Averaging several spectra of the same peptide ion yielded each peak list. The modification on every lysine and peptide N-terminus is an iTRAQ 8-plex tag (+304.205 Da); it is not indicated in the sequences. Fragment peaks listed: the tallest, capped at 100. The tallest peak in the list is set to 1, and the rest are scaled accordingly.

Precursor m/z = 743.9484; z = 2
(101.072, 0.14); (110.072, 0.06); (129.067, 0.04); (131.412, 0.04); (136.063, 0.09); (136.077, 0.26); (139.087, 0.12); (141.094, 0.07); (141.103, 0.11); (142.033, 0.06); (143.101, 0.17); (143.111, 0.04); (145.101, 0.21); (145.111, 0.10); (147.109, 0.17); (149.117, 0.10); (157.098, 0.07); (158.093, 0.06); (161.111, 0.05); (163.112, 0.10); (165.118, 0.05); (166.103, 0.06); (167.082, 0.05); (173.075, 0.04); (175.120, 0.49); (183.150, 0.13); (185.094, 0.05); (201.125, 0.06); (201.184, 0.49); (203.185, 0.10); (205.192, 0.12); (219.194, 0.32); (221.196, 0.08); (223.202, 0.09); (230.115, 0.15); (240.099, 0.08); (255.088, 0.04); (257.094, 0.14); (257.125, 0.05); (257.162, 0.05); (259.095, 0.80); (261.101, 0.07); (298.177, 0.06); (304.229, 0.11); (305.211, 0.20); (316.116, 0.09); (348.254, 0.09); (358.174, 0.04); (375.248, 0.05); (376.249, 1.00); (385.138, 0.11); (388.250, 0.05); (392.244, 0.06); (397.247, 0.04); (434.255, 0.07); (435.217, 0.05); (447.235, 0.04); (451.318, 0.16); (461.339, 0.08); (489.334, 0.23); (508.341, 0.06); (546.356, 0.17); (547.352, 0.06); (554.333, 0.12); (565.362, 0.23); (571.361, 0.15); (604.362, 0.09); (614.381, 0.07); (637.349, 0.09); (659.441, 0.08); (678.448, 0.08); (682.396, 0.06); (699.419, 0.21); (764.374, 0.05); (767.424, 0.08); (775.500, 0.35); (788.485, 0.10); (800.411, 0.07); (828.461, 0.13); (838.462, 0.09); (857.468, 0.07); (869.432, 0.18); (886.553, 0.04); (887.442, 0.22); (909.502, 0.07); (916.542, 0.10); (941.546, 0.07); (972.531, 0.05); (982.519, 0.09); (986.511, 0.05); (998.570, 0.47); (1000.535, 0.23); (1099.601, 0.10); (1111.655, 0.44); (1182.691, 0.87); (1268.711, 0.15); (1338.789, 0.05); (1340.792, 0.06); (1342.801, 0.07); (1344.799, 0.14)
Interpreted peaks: 175.120 -> y1 +R; 571.361 -> y5; 699.419 -> y6 +Q; 828.461 -> y7 +E; 941.546 -> y8 +I; 998.570 -> y9 +G; 1111.655 -> y10 +I; 376.249 -> b1 +A; 489.334 -> b2 +I; 546.356 -> b3 +G; 659.441 -> b4 +I; 788.485 -> b5 +E; 916.542 -> b6 +Q; 158.093 -> y1-NH3; 257.162 -> y2-NH3; 554.333 -> y5-NH3; 682.396 -> y6-NH3; 348.254 -> a1; 461.339 -> a2; 298.177 -> int. PSL; 397.247 -> int. PSLV; 101.072 -> immonium Q; 305.211 -> cleaved tag; 547.352 -> b3 M+1
Top candidate: AIGIEQPSLVR - 99%
Modifications: only the fixed ones | Matched intensity: 33% | Cleavages seen: 7 of 10 | Protein: Transcriptional regulator SlyA (slyA, P0A8W2) | Residues: 55-65

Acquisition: The analysed material came from Escherichia coli. Precursors were fragmented using HCD.